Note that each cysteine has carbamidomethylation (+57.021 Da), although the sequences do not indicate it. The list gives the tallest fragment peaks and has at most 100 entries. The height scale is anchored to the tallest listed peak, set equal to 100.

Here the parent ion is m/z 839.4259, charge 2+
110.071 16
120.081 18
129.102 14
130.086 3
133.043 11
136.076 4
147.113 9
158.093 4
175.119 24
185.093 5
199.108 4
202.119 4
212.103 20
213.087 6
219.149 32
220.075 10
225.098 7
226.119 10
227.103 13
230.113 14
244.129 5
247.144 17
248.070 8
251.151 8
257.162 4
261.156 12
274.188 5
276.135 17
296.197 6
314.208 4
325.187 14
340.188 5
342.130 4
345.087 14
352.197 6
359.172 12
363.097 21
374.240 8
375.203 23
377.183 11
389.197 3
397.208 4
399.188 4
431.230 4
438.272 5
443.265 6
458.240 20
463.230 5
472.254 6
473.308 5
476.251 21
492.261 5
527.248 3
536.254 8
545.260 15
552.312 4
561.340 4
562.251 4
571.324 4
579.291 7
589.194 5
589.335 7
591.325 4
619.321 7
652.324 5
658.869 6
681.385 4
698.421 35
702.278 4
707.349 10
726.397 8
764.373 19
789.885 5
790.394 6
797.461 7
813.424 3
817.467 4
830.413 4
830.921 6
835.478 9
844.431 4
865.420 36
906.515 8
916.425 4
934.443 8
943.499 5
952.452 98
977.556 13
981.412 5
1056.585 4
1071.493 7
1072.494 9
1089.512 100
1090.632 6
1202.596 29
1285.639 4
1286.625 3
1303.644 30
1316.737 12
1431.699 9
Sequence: VFQTLHSTGQSSMVR - 0.99
Chemical formula: C71H116N22O23S | Theoretical neutral mass: 1676.8304 Da | Cleavages seen: 13 of 14 | Residues whose order the peaks leave open: S12-M13
Peak assignments:
110.071	immonium H
120.081	immonium F
158.093	y(1)-NH3
175.119	y(1)
202.119	internal QT-CO
212.103	internal QT-H2O
219.149	a(2)
225.098	internal HS
230.113	internal QT
247.144	b(2)
251.151	internal LH
257.162	y(2)-NH3
274.188	y(2)
276.135	internal FQ
352.197	internal TLH
359.172	internal FQT-H2O
375.203	b(3)
377.183	internal FQT
458.240	b(4)-H2O
476.251	b(4)
492.261	y(4)
536.254	y(10)-H2O(2+)
545.260	y(10)(2+)
561.340	a(5)
571.324	b(5)-H2O
579.291	y(5)
589.335	b(5)
652.324	y(12)(2+)
707.349	y(6)
726.397	b(6)
764.373	y(7)
789.885	y(14)(2+)
790.394	y(14)(2+)+i
813.424	b(7)
830.413	p-H2O(2+)
830.921	p-H2O(2+)+i
865.420	y(8)
934.443	y(9)-H2O
952.452	y(9)
1071.493	y(10)-H2O
1072.494	y(10)-NH3
1089.512	y(10)
1202.596	y(11)
1285.639	y(12)-H2O
1286.625	y(12)-NH3
1303.644	y(12)
1431.699	y(13)

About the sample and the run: The material is from Homo sapiens. Experimental condition: clinical group: histologically normal; time: adult; material: frontal cortex; extract: basic reversed-phase peptide fractionation; method: basic reversed-phase fractionation, LTQ Orbitrap Elite; fraction: 21. Proteins were digested with trypsin. Fragmentation: HCD.